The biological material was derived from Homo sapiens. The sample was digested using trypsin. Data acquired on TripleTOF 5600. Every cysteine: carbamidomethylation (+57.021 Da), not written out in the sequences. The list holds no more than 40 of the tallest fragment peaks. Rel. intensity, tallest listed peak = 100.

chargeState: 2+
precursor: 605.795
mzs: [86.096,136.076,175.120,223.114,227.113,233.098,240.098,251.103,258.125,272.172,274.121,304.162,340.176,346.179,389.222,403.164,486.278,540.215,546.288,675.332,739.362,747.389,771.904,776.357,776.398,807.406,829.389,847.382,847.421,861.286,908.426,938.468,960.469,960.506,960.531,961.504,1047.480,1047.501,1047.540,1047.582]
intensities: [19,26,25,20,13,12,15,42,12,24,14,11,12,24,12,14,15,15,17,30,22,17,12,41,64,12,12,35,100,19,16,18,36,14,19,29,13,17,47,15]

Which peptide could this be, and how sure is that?
1) YSLATEEIER | 99%

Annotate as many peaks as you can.
175.120: y1
304.162: y2
546.288: y4
675.332: y5
847.421: y7
960.506: y8
1047.540: y9
251.103: b2
346.179: b3-H2O
776.357: b7-H2O
86.096: Imm-L/I
136.076: Imm-Y

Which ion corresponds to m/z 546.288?
For m/z 546.288, the assignment is y4: the last 4 residues (EIER), charge 1+.

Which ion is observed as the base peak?
What appears at m/z 847.421 is y7, namely the last 7 residues (ATEEIER), charge 1+.

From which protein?
TBC1 domain family member 9B (TBC1D9B, Q66K14), residues 546 to 555.

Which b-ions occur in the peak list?
b2.